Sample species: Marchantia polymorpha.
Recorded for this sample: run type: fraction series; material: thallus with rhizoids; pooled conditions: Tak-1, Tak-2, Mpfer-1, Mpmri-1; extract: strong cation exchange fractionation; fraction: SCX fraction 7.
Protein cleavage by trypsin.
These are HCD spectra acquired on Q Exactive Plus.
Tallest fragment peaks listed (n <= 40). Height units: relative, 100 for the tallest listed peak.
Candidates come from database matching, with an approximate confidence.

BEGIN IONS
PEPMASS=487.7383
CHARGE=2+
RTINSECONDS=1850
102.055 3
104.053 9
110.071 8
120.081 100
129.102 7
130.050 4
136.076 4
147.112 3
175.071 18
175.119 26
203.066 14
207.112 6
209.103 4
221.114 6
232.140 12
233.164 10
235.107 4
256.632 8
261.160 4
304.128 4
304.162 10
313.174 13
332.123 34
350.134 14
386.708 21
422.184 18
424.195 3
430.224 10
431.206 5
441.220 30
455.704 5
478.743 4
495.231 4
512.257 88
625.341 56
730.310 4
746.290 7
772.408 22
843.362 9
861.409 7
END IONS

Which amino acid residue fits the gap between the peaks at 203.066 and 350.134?
The match is phenylalanine (F): gap 147.068, residue mass 147.068.

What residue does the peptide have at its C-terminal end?
Arginine (R).

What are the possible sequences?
{"DSFLAHER": "99%"}

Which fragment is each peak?
- y1, 175.12
- y2, 304.16
- y3, 441.22
- y4, 512.26
- y4^2, 256.63
- y5, 625.34
- y5^2, 313.17
- y6, 772.41
- y6^2, 386.71
- y7^2, 430.22
- b2, 203.07
- b3, 350.13
- y3-17, 424.20
- y4-17, 495.23
- b3-18, 332.12
- a2, 175.07
- internal SF-28, 207.11
- internal AH, 209.10
- internal FL-28, 233.16
- internal SF, 235.11
- internal FL, 261.16
- E immonium, 102.06
- H immonium, 110.07
- F immonium, 120.08

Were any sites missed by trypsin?
There are none.

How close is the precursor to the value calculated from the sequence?
Calc. m/z 487.7381, error +0.3 ppm.